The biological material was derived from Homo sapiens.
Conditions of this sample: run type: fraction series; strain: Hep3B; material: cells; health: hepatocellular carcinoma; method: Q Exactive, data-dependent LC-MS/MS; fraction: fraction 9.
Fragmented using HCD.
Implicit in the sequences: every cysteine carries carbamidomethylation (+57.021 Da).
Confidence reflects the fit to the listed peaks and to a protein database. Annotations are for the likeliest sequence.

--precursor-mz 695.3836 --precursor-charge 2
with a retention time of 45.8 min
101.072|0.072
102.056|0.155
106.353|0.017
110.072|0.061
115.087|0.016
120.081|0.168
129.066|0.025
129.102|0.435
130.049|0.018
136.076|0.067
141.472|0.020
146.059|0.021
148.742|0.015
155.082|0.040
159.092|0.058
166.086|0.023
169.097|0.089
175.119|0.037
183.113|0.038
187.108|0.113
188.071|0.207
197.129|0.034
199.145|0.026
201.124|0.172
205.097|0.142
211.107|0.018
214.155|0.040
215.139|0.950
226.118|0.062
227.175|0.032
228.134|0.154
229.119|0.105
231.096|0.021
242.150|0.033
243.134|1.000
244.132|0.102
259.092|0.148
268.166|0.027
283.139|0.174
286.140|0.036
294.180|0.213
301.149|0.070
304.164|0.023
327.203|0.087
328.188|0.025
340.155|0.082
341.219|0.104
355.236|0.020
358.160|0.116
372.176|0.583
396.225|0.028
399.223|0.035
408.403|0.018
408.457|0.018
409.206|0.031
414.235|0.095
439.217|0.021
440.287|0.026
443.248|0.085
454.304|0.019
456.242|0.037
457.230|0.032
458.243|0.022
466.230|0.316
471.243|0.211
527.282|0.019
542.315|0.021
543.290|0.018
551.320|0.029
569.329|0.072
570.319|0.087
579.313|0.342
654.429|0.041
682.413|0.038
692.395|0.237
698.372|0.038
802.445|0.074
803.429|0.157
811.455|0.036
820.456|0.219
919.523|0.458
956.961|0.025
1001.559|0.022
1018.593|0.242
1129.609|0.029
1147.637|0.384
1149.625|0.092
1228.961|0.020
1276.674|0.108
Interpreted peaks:
* 166.086 = y1 +F
* 294.180 = y2 +K
* 409.206 = y3 +D
* 466.230 = y4 +G
* 579.313 = y5 +L
* 692.395 = y6 +I
* 820.456 = y7 +Q
* 919.523 = y8 +V
* 1018.593 = y9 +V
* 1147.637 = y10 +E
* 1276.674 = y11 +E
* 243.134 = b2 +LE
* 372.176 = b3 +E
* 471.243 = b4 +V
* 570.319 = b5 +V
* 698.372 = b6 +Q
* 811.455 = b7 +I
* 802.445 = y7-H2O
* 803.429 = y7-NH3
* 1001.559 = y9-NH3
* 215.139 = a2
* 443.248 = a4
* 542.315 = a5
* 199.145 = internal VV
* 201.124 = internal EV-CO
* 211.107 = internal EV-H2O
* 214.155 = internal QI-CO
* 227.175 = internal IL
* 228.134 = internal VQ
* 229.119 = internal EV
* 231.096 = internal EE-CO
* 242.150 = internal QI
* 259.092 = internal EE
* 286.140 = internal LGD
* 301.149 = internal GDK
* 327.203 = internal VVQ
* 328.188 = internal EVV
* 341.219 = internal VQI
* 355.236 = internal QIL
* 358.160 = internal EEV
* 399.223 = internal ILGD
* 414.235 = internal LGDK
* 440.287 = internal VVQI
* 454.304 = internal VQIL
* 456.242 = internal EVVQ
* 457.230 = internal EEVV
* 101.072 = imm Q
* 102.056 = imm E
* 120.081 = imm F
What it could be:
1) LEEVVQILGDKF (confidence 99%)
Calculated monoisotopic mass: 1388.7551 Da; Backbone bonds with an ion: 11 of 11; From protein: Inosine triphosphate pyrophosphatase (ITPA, Q9BY32); Protein positions: 20-31; Species: Homo sapiens; Neutral mass: 1388.753 Da